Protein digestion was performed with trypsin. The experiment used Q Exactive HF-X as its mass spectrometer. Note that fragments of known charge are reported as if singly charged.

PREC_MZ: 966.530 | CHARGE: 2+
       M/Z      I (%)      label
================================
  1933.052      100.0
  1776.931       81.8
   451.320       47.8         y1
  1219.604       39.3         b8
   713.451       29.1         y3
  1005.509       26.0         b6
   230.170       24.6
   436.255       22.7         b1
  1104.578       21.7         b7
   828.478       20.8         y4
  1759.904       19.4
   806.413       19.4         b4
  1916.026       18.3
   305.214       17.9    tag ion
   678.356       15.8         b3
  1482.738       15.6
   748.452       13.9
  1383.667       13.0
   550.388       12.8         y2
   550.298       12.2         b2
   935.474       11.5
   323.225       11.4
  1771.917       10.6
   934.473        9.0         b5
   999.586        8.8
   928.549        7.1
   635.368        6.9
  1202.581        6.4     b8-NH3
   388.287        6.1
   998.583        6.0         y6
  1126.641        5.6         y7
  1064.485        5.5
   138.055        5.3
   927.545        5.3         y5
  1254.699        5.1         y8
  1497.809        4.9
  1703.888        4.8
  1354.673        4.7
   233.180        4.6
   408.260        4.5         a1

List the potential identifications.
[TMTpro]-MNQQQAVDYVK[TMTpro], probability 99%

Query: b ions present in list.
b1, b2, b3, b4, b5, b6, b7 and b8.

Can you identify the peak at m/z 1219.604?
The peak at m/z 1219.604 belongs to b8, i.e. the first 8 residues (MNQQQAVD), charge 1+.